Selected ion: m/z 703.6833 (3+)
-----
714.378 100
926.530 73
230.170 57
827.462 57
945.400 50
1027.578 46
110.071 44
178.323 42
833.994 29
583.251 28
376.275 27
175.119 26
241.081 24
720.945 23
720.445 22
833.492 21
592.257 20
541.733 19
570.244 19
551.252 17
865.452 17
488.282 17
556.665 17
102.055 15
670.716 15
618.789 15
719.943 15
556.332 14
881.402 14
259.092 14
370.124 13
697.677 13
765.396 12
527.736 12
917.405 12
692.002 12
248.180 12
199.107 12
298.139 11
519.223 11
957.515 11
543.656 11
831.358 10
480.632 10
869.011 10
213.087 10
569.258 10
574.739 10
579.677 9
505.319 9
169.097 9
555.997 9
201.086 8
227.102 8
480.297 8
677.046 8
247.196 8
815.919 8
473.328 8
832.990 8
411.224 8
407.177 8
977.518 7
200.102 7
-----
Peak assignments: none made
Match: unidentified
Neutral mass: 2108.028 Da

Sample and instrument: This sample is of Mus musculus origin. Sample conditions: strain: C57BL/6J; material: quadriceps muscle; extract: TiO2 phosphopeptide enrichment (acetyl-lysine flow-through); sex: male; mixed groups: young, aged, aged + Corylin, pooled reference. Protein digestion was performed with trypsin. Instrument = Orbitrap Fusion Lumos.